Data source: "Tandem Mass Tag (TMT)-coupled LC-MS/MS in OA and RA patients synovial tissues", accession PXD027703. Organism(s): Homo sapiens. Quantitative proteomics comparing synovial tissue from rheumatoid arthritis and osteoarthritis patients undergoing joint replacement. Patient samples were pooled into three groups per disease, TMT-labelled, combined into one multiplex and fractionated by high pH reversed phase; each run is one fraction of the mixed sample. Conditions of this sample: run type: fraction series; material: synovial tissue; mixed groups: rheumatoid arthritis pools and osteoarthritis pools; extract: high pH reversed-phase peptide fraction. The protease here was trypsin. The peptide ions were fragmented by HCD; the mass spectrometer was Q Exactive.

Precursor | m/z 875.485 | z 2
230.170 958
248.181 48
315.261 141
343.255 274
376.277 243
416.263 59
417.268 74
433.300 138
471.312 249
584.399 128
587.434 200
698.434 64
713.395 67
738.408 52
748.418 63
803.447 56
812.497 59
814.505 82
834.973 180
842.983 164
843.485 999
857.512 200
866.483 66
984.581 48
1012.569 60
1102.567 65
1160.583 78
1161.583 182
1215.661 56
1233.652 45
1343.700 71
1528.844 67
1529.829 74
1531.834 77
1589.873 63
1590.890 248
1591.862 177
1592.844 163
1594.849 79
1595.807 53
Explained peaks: 376.277 y1+ +K[TMT6plex], 738.408 y4+ +NTM[Oxidation], 343.255 b1+ +[TMT6plex]-I, 471.312 b2+ +Q, 584.399 b3+ +I, 698.434 b4+ +N, 812.497 b5+ +N, 1012.569 b7+ +AE, 803.447 y5-CH4SO+, 1102.567 y8-CH4SO+, 1215.661 y9-CH4SO+, 315.261 a1+, 843.485 p-CH4SO++, 866.483 p-H2O++, 230.170 cleaved tag
Best match: [TMT6plex]-IQINNAENTM[Oxidation]K[TMT6plex]
Confidence: 0.99
PTMs: a TMT 6/10/11-plex tag on the N-terminus, oxidation on M10 and a TMT 6/10/11-plex tag on K11; Molecular formula: C68[13C]8H130N18[15N]2O24S; Intensity explained: 56%; Bond coverage: 7 of 10; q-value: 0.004; From protein: Laminin subunit alpha-4 (LAMA4, Q16363); Location: 337-347; Precursor neutral mass: 1748.955 Da